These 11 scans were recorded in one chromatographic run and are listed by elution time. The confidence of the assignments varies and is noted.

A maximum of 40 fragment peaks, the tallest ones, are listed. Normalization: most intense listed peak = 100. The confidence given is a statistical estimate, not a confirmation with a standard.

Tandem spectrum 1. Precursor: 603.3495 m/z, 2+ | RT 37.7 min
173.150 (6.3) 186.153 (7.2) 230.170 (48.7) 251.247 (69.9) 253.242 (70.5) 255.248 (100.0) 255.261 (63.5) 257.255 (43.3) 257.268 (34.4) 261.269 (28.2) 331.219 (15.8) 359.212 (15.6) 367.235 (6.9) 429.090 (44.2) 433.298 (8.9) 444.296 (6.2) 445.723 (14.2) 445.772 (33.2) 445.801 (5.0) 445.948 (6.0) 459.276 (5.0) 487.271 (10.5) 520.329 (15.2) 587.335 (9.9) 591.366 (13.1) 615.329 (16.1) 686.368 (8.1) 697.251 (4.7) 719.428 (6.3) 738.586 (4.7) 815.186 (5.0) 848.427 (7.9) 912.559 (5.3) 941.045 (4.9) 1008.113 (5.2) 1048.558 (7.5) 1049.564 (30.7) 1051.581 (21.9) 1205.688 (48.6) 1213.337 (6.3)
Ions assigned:
| m/z | ion |
|---|---|
| 433.298 | y2 |
| 520.329 | y3 |
| 591.366 | y4 |
| 719.428 | y5 |
| 359.212 | b1 |
| 487.271 | b2 |
| 615.329 | b3 |
| 686.368 | b4 |
| 331.219 | a1 |
| 459.276 | a2 |
| 587.335 | a3 |
| 1205.688 | parent |
| 230.170 | intact tag |
Candidates, best first:
- [+229.1629]-EQQASGK[+229.1629] (prob. 90%)
Formula: C45[13C]8H90N12[15N]2O17
Share of listed intensity explained: 26%
Observed mass: 1204.684 Da
Order taken from the database: G6-K7

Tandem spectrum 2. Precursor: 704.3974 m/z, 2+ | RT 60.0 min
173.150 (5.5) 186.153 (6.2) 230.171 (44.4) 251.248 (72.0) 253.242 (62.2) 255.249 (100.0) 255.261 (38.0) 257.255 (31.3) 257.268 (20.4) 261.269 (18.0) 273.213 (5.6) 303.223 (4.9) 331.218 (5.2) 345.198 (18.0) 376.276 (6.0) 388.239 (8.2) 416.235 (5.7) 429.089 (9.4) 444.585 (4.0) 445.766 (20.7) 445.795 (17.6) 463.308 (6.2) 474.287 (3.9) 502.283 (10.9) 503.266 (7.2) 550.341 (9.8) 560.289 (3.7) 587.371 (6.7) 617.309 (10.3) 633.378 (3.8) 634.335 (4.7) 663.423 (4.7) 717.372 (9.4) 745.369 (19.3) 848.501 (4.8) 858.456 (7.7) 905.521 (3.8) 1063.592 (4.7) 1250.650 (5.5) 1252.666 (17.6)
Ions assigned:
| m/z | ion |
|---|---|
| 376.276 | y1 |
| 463.308 | y2 |
| 550.341 | y3 |
| 663.423 | y4 |
| 848.501 | y6 |
| 905.521 | y7 |
| 1063.592 | y9 |
| 345.198 | b1 |
| 416.235 | b2 |
| 503.266 | b3 |
| 560.289 | b4 |
| 617.309 | b5 |
| 745.369 | b6 |
| 858.456 | b7 |
| 388.239 | a2 |
| 717.372 | a6 |
| 230.171 | intact tag |
Candidates, best first:
- [+229.1629]-DASGGQLSSK[+229.1629] (prob. 99%)
Formula: C53[13C]8H104N14[15N]2O21
Share of listed intensity explained: 27%
Observed mass: 1406.780 Da
Order taken from the database: none

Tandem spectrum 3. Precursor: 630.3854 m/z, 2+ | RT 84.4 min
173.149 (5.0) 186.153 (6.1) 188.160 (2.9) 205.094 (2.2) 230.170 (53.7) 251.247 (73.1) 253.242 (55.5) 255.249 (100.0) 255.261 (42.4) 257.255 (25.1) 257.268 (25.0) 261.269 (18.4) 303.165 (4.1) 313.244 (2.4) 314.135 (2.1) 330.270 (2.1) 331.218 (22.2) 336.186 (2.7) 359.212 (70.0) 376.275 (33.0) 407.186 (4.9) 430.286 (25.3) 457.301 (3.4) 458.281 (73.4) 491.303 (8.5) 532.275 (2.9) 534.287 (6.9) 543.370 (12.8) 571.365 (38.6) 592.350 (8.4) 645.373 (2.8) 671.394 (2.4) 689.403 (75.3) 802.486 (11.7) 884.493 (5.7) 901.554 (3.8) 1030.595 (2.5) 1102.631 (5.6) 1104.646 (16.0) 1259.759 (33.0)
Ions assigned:
| m/z | ion |
|---|---|
| 376.275 | y1 |
| 491.303 | y2 |
| 592.350 | y3 |
| 689.403 | y4 |
| 802.486 | y5 |
| 901.554 | y6 |
| 359.212 | b1 |
| 458.281 | b2 |
| 571.365 | b3 |
| 884.493 | b6 |
| 671.394 | y4-H2O |
| 331.218 | a1 |
| 430.286 | a2 |
| 543.370 | a3 |
| 1259.759 | parent |
| 314.135 | internal-PTD |
| 230.170 | intact tag |
Candidates, best first:
- [+229.1629]-EVIPTDK[+229.1629] (prob. 99%)
Formula: C51[13C]8H100N10[15N]2O17
Share of listed intensity explained: 54%
Observed mass: 1258.756 Da
Order taken from the database: none

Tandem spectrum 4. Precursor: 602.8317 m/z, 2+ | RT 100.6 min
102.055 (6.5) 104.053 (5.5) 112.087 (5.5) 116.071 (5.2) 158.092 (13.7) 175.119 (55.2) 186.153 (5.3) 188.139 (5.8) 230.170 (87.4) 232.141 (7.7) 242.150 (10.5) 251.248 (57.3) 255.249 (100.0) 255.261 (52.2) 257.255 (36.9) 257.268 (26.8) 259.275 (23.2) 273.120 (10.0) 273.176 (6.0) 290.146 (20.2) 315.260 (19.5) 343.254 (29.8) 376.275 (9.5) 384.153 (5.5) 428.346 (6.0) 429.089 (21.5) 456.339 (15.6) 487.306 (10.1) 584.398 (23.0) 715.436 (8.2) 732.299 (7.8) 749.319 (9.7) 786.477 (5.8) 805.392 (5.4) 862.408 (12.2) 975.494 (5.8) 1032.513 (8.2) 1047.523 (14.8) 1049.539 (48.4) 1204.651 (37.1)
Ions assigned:
| m/z | ion |
|---|---|
| 175.119 | y1 |
| 290.146 | y2 |
| 749.319 | y6 |
| 862.408 | y7 |
| 343.254 | b1 |
| 456.339 | b2 |
| 584.398 | b3 |
| 715.436 | b4 |
| 786.477 | b5 |
| 158.092 | y1-NH3 |
| 273.120 | y2-NH3 |
| 732.299 | y6-NH3 |
| 315.260 | a1 |
| 428.346 | a2 |
| 1204.651 | parent |
| 102.055 | Imm-E |
| 104.053 | Imm-M |
| 112.087 | Imm-R-NH3 |
| 230.170 | intact tag |
Candidates, best first:
- [+229.1629]-LIQMAEDR (prob. 99%)
Formula: C48[13C]4H90N13[15N]O16S
Share of listed intensity explained: 45%
Observed mass: 1203.649 Da
Order taken from the database: none

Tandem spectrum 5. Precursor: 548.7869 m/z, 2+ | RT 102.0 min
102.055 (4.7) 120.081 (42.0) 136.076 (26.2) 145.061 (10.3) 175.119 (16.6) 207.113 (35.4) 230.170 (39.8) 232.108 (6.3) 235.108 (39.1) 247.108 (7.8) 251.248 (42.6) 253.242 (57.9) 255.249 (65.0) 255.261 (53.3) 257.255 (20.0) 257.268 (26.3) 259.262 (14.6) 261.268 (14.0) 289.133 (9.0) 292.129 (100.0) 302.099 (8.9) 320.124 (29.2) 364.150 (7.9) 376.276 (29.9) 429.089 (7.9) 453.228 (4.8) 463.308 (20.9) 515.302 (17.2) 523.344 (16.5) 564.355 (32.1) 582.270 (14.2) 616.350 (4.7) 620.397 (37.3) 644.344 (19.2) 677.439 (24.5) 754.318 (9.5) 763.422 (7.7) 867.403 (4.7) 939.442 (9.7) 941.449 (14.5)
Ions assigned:
| m/z | ion |
|---|---|
| 175.119 | y1 |
| 453.228 | y3 |
| 582.270 | y4 |
| 754.318 | y6 |
| 515.302 | b3 |
| 644.344 | b4 |
| 289.133 | y2-NH3 |
| 616.350 | a4 |
| 102.055 | Imm-E |
| 120.081 | Imm-F |
| 230.170 | intact tag |
Candidates, best first:
- [+229.1629]-IGDEFMR (prob. 90%)
Formula: C45[13C]4H78N11[15N]O14S
Share of listed intensity explained: 19%
Observed mass: 1095.559 Da
Order taken from the database: G2-D3, F5-M6

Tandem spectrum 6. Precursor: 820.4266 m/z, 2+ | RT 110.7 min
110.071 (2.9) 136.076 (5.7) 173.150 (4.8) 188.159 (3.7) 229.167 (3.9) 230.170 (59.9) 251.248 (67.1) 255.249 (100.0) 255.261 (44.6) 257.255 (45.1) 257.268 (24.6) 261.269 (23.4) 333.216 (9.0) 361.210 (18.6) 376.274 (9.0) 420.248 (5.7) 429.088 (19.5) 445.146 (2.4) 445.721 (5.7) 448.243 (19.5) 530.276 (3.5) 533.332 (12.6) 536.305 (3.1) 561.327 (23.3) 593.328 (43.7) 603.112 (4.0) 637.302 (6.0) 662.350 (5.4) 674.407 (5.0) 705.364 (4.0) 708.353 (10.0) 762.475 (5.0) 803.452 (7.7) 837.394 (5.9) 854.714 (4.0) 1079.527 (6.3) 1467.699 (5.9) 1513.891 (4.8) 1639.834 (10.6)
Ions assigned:
| m/z | ion |
|---|---|
| 376.274 | y1 |
| 536.305 | y2 |
| 593.328 | y3 |
| 708.353 | y4 |
| 837.394 | y5 |
| 1079.527 | y7 |
| 361.210 | b1 |
| 448.243 | b2 |
| 561.327 | b3 |
| 674.407 | b4 |
| 803.452 | b5 |
| 333.216 | a1 |
| 420.248 | a2 |
| 533.332 | a3 |
| 1639.834 | parent |
| 230.170 | intact tag |
Candidates, best first:
- [+229.1629]-MSLIEEDGC[+57.0215]K[+229.1629] (prob. 99%)
Formula: C63[13C]8H120N14[15N]2O23S2
Share of listed intensity explained: 39%
Observed mass: 1638.839 Da
Order taken from the database: none

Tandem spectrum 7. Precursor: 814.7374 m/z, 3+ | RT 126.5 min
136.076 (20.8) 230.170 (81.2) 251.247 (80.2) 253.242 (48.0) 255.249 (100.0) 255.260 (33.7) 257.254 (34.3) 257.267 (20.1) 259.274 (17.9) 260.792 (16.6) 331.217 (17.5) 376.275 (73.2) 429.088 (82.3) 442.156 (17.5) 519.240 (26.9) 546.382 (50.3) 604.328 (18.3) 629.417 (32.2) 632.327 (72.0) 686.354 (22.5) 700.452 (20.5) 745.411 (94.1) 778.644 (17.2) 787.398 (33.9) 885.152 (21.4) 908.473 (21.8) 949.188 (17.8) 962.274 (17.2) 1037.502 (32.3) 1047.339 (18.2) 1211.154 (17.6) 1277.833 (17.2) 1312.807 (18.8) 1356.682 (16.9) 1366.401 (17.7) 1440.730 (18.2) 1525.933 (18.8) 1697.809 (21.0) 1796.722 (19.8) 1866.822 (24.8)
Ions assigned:
| m/z | ion |
|---|---|
| 376.275 | y1 |
| 546.382 | y3 |
| 519.240 | b2 |
| 632.327 | b3 |
| 745.411 | b4 |
| 908.473 | b5 |
| 629.417 | y4-CH4SO |
| 700.452 | y5-CH4SO |
| 604.328 | a3 |
| 136.076 | Imm-Y |
| 230.170 | intact tag |
Candidates, best first:
- [+229.1629]-C[+57.0215]ELLYEGPGDDEAAM[+15.9949]GIK[+229.1629] (prob. 90%)
Formula: C99[13C]8H170N22[15N]2O36S2
Share of listed intensity explained: 38%
Observed mass: 2441.190 Da
Order taken from the database: C1-E2, E6-M15, G16-I17

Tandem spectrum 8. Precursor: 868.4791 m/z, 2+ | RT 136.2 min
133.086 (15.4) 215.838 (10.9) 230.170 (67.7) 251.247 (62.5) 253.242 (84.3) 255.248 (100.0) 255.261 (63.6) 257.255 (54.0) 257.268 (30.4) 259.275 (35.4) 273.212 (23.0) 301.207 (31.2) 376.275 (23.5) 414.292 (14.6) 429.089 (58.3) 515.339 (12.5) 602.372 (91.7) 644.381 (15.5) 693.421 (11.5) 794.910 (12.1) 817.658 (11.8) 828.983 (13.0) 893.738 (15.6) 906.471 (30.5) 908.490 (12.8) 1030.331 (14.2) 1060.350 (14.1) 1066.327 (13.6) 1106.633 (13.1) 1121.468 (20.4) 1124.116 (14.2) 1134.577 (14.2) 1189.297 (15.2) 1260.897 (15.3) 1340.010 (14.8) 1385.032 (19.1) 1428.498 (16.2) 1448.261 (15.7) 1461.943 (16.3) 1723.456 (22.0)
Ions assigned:
| m/z | ion |
|---|---|
| 376.275 | y1 |
| 602.372 | y3 |
| 301.207 | b1 |
| 414.292 | b2 |
| 644.381 | b4 |
| 906.471 | b6 |
| 1134.577 | b8 |
| 273.212 | a1 |
| 515.339 | a3 |
| 230.170 | intact tag |
Candidates, best first:
- [+229.1629]-ALETFDLDPEK[+229.1629] (prob. 95%)
Formula: C73[13C]8H128N14[15N]2O25
Share of listed intensity explained: 28%
Observed mass: 1734.944 Da
Order taken from the database: E3-T4, F5-D6, L7-D8, P9-E10

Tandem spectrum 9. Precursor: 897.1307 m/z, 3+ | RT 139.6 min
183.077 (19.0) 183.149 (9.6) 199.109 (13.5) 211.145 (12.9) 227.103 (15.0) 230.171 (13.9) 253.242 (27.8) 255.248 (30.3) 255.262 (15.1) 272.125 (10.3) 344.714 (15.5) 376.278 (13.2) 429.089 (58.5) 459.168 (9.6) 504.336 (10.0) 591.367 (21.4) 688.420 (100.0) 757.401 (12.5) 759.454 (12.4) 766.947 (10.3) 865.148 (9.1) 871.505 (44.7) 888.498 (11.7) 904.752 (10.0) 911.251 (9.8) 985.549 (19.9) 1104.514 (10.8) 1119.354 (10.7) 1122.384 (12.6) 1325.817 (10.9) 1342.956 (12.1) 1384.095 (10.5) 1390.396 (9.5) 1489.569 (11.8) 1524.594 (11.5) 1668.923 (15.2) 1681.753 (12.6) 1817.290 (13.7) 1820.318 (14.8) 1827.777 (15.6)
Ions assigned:
| m/z | ion |
|---|---|
| 376.278 | y1 |
| 504.336 | y2 |
| 591.367 | y3 |
| 688.420 | y4 |
| 344.714 | y4^2+ |
| 759.454 | y5 |
| 888.498 | y6 |
| 985.549 | y7 |
| 272.125 | b3 |
| 183.077 | b2-H2O |
| 230.171 | intact tag |
Candidates, best first:
- [+42.0106]-SAAGNNPFQHIVEPLSPEAPSQK[+229.1629] (prob. 90%)
Formula: C116[13C]4H186N31[15N]O38
Share of listed intensity explained: 35%
Observed mass: 2688.370 Da
Order taken from the database: S1-A3, G4-S16

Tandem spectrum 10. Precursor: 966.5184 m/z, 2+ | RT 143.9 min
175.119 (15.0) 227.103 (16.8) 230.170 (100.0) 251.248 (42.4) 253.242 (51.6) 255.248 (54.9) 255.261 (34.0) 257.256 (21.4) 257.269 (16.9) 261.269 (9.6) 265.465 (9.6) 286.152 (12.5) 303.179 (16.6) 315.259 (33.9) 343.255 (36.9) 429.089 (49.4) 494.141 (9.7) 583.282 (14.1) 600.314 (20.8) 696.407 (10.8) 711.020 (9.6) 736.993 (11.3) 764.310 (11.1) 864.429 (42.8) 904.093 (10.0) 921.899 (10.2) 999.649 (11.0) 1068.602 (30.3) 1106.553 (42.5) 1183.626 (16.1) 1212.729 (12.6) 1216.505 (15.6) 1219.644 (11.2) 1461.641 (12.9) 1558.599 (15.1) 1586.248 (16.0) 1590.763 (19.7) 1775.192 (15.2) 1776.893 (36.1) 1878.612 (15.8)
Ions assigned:
| m/z | ion |
|---|---|
| 175.119 | y1 |
| 303.179 | y2 |
| 600.314 | y5 |
| 1068.602 | y9 |
| 1183.626 | y10 |
| 343.255 | b1 |
| 864.429 | b6 |
| 1106.553 | b8 |
| 1219.644 | b9 |
| 286.152 | y2-NH3 |
| 583.282 | y5-NH3 |
| 315.259 | a1 |
| 230.170 | intact tag |
Candidates, best first:
- [+229.1629]-IYGADDIELLPEAQR (prob. 99%)
Formula: C83[13C]4H139N20[15N]O28
Share of listed intensity explained: 42%
Observed mass: 1931.022 Da
Order taken from the database: Y2-D5, I7-E8, P11-A13

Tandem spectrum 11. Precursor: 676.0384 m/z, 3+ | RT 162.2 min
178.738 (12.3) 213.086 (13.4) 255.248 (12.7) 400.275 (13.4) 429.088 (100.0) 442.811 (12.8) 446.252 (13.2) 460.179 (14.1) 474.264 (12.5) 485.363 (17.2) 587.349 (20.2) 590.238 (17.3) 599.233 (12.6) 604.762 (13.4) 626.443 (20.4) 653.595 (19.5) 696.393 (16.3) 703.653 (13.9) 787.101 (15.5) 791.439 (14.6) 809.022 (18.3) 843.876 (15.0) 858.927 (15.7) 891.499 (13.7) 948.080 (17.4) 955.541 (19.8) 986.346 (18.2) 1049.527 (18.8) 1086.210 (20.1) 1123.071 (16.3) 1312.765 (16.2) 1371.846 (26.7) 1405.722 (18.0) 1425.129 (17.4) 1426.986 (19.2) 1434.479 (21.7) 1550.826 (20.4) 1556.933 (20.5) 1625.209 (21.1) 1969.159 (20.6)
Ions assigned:
| m/z | ion |
|---|---|
| 474.264 | y4 |
| 587.349 | y5 |
| 400.275 | b2 |
| 626.443 | b4 |
| 485.363 | a3 |
Candidates, best first:
- [+229.1629]-IGIIGGSGLDDPDILEGR (prob. 60%)
Observed mass: 2025.093 Da

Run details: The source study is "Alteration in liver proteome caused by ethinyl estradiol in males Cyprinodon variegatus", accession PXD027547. Material from Cyprinodon variegatus was analysed. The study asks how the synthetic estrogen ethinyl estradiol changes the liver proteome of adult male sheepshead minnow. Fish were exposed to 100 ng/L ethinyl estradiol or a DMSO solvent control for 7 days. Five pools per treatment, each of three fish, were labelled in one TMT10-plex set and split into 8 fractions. The sample: run type: fraction series; material: liver; sex: male; TMT mix: 5 ethinyl estradiol 100 ng/L pools and 5 solvent control (DMSO) pools; time: 7 days exposure. The protein sample was treated with trypsin for digestion. Run on LTQ Orbitrap Elite.